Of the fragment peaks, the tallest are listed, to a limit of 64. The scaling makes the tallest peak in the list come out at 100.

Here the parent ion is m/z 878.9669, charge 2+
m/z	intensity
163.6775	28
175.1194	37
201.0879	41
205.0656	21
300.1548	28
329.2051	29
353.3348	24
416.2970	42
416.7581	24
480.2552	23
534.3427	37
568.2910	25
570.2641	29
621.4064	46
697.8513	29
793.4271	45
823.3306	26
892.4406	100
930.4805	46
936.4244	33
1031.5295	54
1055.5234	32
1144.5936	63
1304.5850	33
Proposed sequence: AEVAELLTHSGDFLVR
Chance of being right: 99%
Modifications: none
Chemical formula: C78H125N21O25
Explained intensity: 32%
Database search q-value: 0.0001
Protein match: Tyrosine-protein kinase Fes/Fps (Fes, P16879)
Protein positions: 468-483
Peaks accounted for: [(175.1194, "y1"), (534.3427, "y4"), (793.4271, "y7"), (930.4805, "y8"), (1031.5295, "y9"), (201.0879, "b2"), (300.1548, "b3")]

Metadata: Sample from Mus musculus. The proteins had been digested by trypsin. Acquisition: HCD on Orbitrap Exploris 480.